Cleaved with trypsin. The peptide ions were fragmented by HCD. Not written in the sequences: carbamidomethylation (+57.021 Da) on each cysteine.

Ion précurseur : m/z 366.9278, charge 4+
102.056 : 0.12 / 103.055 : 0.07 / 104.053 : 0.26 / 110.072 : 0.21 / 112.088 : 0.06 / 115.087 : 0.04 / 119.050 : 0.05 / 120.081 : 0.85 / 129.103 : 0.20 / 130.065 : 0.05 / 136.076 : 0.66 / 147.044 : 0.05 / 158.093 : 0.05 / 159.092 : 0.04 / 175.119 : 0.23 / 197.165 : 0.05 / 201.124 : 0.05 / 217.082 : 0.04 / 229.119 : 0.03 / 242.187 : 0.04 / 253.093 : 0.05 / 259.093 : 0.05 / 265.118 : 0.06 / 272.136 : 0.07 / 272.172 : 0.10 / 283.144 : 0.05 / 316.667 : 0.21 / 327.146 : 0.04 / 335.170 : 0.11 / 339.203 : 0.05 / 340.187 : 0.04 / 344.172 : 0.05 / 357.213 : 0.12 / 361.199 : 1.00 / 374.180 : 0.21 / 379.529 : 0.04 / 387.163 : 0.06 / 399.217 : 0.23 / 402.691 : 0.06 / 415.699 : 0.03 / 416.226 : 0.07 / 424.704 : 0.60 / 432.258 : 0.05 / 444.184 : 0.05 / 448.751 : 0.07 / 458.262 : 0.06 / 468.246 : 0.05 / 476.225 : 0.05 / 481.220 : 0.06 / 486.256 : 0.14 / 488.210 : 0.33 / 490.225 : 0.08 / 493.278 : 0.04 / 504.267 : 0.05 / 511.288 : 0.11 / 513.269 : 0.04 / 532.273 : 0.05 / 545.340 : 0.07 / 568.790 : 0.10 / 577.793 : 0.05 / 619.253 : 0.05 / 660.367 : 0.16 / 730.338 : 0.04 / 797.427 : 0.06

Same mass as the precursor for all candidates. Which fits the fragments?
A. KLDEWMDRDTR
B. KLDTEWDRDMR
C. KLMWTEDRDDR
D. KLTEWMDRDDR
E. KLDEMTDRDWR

KLDEMTDRDWR, candidate E.

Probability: 99%
Fragment assignments: 102.06 (Imm-E), 104.05 (Imm-M), 112.09 (Imm-R-NH3), 158.09 (y1-NH3), 159.09 (Imm-W), 175.12 (y1), 201.12 (internal-LD-CO), 217.08 (internal-TD), 229.12 (internal-LD), 242.19 (b2), 272.14 (internal-DR), 316.67 (y4²⁺), 339.20 (b3-H2O), 340.19 (b3-NH3), 344.17 (y2-NH3), 357.21 (b3), 361.20 (y2), 374.18 (y5²⁺), 387.16 (internal-DRD), 415.70 (y6-H2O²⁺), 424.70 (y6²⁺), 458.26 (a4), 468.25 (b4-H2O), 476.23 (y3), 481.22 (y7-H2O²⁺), 486.26 (b4), 488.21 (internal-TDRD), 490.23 (y7²⁺)